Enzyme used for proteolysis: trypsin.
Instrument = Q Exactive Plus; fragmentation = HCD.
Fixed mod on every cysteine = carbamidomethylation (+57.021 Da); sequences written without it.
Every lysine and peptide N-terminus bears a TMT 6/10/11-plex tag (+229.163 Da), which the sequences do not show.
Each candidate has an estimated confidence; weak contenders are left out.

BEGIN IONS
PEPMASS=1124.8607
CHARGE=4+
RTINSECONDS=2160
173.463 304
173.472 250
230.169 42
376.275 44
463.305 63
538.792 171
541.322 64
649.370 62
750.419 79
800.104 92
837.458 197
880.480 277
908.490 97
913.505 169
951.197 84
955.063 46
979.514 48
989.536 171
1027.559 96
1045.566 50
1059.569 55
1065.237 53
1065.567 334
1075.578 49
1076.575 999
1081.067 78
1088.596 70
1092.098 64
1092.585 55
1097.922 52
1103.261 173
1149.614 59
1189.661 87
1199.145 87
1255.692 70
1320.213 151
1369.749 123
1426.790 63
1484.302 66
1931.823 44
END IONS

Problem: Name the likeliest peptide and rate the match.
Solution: HKIEDELEKVCNDVLEVLDNNLIPAASTGESK
Conf.: 0.99
Close rivals: none

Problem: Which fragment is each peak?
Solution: 376.275: y1; 463.305: y2; 649.370: y4; 750.419: y5; 837.458: y6; 908.490: y7; 979.514: y8; 1076.575: y9; 538.792: y9 2+; 1189.661: y10; 541.322: b5 2+; 955.063: b10 2+; 1092.098: b12 2+; 1149.614: b13 2+; 1199.145: b14 2+; 1255.692: b15 2+; 1320.213: b16 2+; 880.480: b16 3+; 1369.749: b17 2+; 913.505: b17 3+; 951.197: b18 3+; 989.536: b19 3+; 1027.559: b20 3+; 1065.567: b21 3+; 1103.261: b22 3+; 230.169: cleaved tag

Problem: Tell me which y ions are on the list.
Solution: y1, y2, y4, y5, y6, y7, y8, y9 and y10.

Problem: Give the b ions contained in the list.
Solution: b5, b10, b12, b13, b14, b15, b16, b17, b18, b19, b20, b21 and b22.